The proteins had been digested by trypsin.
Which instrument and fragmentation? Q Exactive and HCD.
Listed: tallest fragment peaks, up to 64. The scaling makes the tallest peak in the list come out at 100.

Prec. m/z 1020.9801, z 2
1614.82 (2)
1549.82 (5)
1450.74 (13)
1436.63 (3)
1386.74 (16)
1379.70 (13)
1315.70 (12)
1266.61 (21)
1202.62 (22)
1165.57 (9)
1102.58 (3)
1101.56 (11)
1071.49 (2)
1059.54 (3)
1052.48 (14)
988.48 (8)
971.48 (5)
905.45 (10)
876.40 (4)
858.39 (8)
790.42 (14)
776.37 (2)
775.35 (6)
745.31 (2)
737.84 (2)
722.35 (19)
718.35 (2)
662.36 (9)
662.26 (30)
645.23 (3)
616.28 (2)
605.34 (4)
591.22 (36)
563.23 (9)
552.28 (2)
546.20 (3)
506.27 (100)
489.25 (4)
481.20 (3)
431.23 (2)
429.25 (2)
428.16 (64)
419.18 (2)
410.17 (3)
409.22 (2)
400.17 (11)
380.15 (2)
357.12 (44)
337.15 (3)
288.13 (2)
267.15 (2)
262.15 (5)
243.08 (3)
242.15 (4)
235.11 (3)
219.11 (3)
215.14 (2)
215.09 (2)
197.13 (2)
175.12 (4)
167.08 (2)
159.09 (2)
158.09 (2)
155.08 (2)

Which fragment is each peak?
175.12 = y1, 262.15 = y2, 409.22 = y3, 506.27 = y4, 605.34 = y5, 662.36 = y6, 790.42 = y7, 905.45 = y8, 1052.48 = y9, 1165.57 = y10, 1266.61 = y11, 1379.70 = y12, 1450.74 = y13, 243.08 = b2, 357.12 = b3, 428.16 = b4, 591.22 = b5, 662.26 = b6, 775.35 = b7, 876.40 = b8, 1436.63 = b13, 158.09 = y1-17, 489.25 = y4-17, 988.48 = y9-64, 1101.56 = y10-64, 1202.62 = y11-64, 1315.70 = y12-64, 1386.74 = y13-64, 645.23 = b6-17, 858.39 = b8-18, 971.48 = b9-18, 215.09 = a2, 400.17 = a4, 563.23 = a5, 197.13 = internal-VP, 215.14 = internal-LT, 235.11 = internal-AY, 431.23 = internal-VPFS

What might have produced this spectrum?
1. [Gln->pyro-Glu]-QMNAYALTLM[Oxidation]DQGVPFSR, probability 99%